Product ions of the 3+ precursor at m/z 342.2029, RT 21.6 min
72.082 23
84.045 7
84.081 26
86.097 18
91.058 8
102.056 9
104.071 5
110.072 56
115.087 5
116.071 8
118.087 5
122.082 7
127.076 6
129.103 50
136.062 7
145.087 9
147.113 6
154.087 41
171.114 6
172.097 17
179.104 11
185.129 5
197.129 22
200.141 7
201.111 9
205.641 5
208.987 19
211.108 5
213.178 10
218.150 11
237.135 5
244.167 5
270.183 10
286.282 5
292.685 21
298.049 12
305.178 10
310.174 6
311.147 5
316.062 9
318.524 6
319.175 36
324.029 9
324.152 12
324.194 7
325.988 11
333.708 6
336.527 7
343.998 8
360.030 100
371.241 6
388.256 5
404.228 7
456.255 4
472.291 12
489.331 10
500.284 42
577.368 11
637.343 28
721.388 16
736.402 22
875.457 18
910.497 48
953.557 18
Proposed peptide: RLTEHVAKA
ID confidence: firm
PTMs: none; Molecular formula: C44H77N15O13; Precursor error: +4.2 ppm; Share of listed intensity explained: 31%; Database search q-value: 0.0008; From protein: Zinc finger FYVE domain-containing protein 9 (ZFYVE9, O95405); Residues: 1334-1342; Observed mass: 1023.587 Da; Stretches of unproven order: R1-T3, V6-A7, K8-A9
What each peak is: y2 at 218.150, y4 at 388.256, b3 at 371.241, b4 at 500.284, b5 at 637.343, b5++ at 319.175, b7++ at 404.228, y2-H2O at 200.141, a4 at 472.291, parent-NH3+++ at 336.527, imm. V at 72.082, imm. E-H2O at 84.045, imm. K-NH3 at 84.081, imm. L/I at 86.097, imm. E at 102.056, imm. H at 110.072

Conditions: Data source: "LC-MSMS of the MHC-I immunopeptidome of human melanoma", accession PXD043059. Sample source (organism): Homo sapiens. Sample details: extract: MHC class I immunoprecipitated peptides. There was no protease digestion in this experiment. Acquisition instrument: orbitrap.